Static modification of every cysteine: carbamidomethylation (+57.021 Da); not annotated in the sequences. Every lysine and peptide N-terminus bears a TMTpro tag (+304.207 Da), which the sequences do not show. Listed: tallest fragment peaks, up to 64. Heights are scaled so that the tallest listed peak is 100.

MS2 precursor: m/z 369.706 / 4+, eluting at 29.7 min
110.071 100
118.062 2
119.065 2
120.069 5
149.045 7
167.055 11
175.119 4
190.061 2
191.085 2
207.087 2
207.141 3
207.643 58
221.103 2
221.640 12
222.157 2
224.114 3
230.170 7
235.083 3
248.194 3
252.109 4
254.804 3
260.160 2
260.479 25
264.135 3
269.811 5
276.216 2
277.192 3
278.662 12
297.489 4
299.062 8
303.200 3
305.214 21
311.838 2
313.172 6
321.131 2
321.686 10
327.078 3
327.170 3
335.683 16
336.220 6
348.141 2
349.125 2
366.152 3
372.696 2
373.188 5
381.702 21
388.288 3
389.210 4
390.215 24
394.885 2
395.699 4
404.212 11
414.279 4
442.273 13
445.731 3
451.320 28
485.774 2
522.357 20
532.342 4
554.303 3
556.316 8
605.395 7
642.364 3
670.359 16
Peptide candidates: {"HNNHM[Oxidation]AK": "99%"}
PTMs: oxidation on M5 | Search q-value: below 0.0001 | Stretches of unproven order: none
Marked peaks:
Imm-H	110.071
y1	451.320
cleaved tag	305.214
y2	522.357
b3++	335.683
b3	670.359
b1	442.273
b1++	221.640
b2++	278.662
b4++	404.212
b2	556.316
y3-CH4SO	605.395
b4+++	269.811
b4-NH3++	395.699
a1	414.279
internal NH	252.109
internal NH-CO	224.114
b3-NH3++	327.170
internal NNH	366.152
a3	642.364

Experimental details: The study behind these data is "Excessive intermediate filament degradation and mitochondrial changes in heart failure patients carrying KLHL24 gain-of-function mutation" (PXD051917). The sample material stems from Homo sapiens. Protease for the digest: trypsin. Instrument: Orbitrap Exploris 480, HCD.